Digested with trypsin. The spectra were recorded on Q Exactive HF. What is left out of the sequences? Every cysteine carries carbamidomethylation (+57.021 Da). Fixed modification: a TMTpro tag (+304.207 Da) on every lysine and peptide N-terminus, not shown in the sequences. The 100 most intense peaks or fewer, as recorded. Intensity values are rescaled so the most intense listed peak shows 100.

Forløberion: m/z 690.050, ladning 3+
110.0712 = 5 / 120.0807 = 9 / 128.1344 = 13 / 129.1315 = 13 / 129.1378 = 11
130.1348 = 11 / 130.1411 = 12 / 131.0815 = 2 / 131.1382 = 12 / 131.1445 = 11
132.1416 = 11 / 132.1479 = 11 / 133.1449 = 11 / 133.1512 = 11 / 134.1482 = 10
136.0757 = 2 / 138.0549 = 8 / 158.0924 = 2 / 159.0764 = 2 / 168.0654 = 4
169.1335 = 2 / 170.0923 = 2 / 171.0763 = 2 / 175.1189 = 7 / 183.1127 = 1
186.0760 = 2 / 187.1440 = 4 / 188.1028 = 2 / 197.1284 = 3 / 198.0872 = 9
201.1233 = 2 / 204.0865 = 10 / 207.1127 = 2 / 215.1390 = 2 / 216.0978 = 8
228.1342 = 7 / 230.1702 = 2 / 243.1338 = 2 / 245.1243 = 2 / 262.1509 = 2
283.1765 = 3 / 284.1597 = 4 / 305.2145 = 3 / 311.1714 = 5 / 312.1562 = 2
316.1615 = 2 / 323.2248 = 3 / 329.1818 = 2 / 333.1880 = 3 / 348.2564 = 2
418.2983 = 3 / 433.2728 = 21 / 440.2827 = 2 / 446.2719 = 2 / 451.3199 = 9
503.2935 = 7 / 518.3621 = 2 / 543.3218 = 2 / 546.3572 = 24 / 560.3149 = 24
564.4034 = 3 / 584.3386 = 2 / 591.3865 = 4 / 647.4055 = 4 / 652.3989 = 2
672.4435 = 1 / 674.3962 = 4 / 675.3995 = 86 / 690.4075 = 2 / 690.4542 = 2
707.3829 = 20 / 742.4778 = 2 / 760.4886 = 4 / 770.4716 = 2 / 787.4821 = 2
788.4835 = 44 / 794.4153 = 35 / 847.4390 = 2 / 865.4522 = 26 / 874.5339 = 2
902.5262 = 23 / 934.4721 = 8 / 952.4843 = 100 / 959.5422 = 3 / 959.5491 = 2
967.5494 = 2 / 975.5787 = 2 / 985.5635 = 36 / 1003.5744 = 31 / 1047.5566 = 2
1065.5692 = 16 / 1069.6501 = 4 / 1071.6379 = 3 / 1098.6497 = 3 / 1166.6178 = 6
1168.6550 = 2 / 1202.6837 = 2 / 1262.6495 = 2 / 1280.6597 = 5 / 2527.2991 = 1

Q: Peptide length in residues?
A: It has 17 residues.

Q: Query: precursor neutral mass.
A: The m/z less the proton mass (1.00728), all multiplied by 3, is 2067.128 Da.

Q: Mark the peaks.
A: y10 = 952.48, b3 = 675.40, b4 = 788.48, b6-H2O = 985.56, y8 = 794.42, b6 = 1003.57, y9 = 865.45, y6 = 560.31, b2 = 546.36, b5 = 902.53, b1 = 433.27, y7 = 707.38, y11 = 1065.57, tag reporter = 128.13, tag reporter = 129.13, tag reporter = 131.14, tag reporter = 130.14, tag reporter = 129.14, tag reporter = 132.14, tag reporter = 132.15, tag reporter = 131.14, tag reporter = 133.14, tag reporter = 133.15, tag reporter = 130.13, tag reporter = 134.15, internal-NT-H2O = 198.09, immonium F = 120.08, y10-H2O = 934.47, internal-NT = 216.10, y1 = 175.12, internal-IN = 228.13, y5 = 503.29, y12 = 1166.62, internal-INT-H2O = 311.17, y13 = 1280.66, a3 = 647.41, a4 = 760.49, internal-TI-CO = 187.14, internal-TI-H2O = 197.13, intact tag = 305.21, y3 = 333.19, b7-H2O = 1098.65, a2 = 518.36, y9-H2O = 847.44, y2 = 262.15, internal-INT = 329.18, internal-SA = 159.08, b4-H2O = 770.47, internal-SA-CO = 131.08, internal-TI = 215.14, y1-NH3 = 158.09, a5 = 874.53, a6 = 975.58, internal-IS = 201.12, internal-NT-CO = 188.10, internal-IE = 243.13, y11-H2O = 1047.56, y13-H2O = 1262.65, y2-NH3 = 245.12, y4 = 446.27, y3-NH3 = 316.16, internal-IS-H2O = 183.11

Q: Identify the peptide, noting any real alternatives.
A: QIEINTISASFGGLASR, confident, 99%

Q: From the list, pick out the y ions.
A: y1, y2, y3, y4, y5, y6, y7, y8, y9, y10, y11, y12 and y13.

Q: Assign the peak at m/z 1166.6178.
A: mz=1166.6178; ion=y12; description=the last 12 residues (TISASFGGLASR), charge 1+

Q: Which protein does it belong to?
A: Glutathione synthetase (Gss, P46413), residues 142 to 158.